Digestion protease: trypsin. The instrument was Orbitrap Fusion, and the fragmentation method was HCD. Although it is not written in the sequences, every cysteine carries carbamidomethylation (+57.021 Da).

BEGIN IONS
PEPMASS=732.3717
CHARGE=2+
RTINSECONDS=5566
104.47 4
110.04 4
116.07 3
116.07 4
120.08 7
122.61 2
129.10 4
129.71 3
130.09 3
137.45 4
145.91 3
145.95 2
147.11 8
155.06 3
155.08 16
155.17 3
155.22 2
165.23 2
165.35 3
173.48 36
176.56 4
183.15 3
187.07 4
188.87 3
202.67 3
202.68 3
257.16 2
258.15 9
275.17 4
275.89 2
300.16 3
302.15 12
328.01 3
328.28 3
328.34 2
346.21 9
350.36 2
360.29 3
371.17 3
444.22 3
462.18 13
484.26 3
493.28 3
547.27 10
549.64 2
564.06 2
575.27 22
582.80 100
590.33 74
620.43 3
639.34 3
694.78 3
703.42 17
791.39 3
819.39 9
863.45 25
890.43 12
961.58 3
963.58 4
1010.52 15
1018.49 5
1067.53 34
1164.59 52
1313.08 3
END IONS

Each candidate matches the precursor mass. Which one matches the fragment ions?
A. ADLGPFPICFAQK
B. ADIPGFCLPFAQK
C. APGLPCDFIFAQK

B = ADIPGFCLPFAQK. The b and y ion matches total 11 for A, 14 for B and 4 for C.

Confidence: 0.99
Fragment annotation: 120.08: imm. F; 129.10: y1-H2O; 130.09: y1-NH3; 147.11: y1; 155.08: internal PG; 187.07: b2; 257.16: y2-H2O; 258.15: y2-NH3; 275.17: y2; 300.16: b3; 302.15: internal PGF; 346.21: y3; 444.22: internal PFAQ; 462.18: internal PGFC; 493.28: y4; 575.27: internal PGFCL; 582.80: y10^2; 590.33: y5; 639.34: y11^2; 703.42: y6; 863.45: y7; 1010.52: y8; 1067.53: y9; 1164.59: y10